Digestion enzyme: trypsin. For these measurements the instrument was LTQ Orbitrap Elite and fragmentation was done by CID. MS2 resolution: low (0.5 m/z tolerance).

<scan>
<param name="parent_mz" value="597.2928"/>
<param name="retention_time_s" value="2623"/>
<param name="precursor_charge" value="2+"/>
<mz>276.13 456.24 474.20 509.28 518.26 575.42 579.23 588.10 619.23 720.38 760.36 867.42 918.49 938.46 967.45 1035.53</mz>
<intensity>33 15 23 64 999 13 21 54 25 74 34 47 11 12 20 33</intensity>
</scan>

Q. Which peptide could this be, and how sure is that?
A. SAPAFTDLDTR
Conf.: 99%

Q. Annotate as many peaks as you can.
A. {"276.13": "y2 +TR", "619.23": "y5 +DLD", "720.38": "y6 +T", "867.42": "y7 +F", "938.46": "y8 +A", "1035.53": "y9 +P", "518.26": "y9^2+", "474.20": "b5", "575.42": "b6 +T", "918.49": "b9 +DLD", "509.28": "y9-H2O^2+", "456.24": "b5-H2O"}

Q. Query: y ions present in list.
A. y2, y5, y6, y7, y8 and y9.

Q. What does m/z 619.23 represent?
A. That peak, m/z 619.23, is y5: the last 5 residues (DLDTR), charge 1+.

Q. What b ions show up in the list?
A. b5, b6 and b9.

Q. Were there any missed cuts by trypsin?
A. Missed sites: 0.